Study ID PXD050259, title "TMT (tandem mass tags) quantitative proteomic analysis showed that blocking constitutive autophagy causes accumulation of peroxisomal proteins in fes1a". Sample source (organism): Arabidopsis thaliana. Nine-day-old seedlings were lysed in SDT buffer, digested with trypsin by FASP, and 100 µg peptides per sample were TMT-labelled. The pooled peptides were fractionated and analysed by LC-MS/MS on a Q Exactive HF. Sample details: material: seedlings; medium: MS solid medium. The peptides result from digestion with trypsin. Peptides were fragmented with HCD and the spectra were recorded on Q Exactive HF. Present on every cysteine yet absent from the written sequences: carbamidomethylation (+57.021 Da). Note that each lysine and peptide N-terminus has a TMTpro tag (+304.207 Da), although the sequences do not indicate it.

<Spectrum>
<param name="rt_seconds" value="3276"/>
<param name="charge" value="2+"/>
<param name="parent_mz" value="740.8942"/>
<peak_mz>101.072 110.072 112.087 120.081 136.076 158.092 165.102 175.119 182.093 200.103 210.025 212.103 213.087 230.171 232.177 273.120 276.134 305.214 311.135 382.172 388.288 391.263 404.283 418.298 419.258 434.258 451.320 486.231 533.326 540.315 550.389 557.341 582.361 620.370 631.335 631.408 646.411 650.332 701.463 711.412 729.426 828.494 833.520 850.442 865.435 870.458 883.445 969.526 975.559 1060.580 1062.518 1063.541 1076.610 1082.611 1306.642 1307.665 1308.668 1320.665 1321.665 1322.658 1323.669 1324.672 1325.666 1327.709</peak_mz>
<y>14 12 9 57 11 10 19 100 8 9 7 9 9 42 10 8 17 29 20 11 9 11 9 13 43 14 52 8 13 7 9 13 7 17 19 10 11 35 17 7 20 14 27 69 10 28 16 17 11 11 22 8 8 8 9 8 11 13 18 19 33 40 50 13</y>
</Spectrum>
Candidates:
- NPDFSLNVDR (0.90)
Mods: only the fixed ones; Formula: C58[13C]7H102N16[15N]2O21; Monoisotopic mass: 1479.7642 Da; Mass error: +6.5 ppm; Matched intensity: 33%; Bond coverage: 4 of 9; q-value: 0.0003
Fragment ions: y1 = 175.119 | y7 = 850.442 | F immonium = 120.081 | b1 = 419.258 | whole tag = 305.214 | y9 = 1062.518 | b3 = 631.335 | a1 = 391.263 | y1-17 = 158.092 | b5 = 865.435 | R-17 immonium = 112.087 | b9 = 1306.642 | y2-17 = 273.120 | y4-17 = 486.231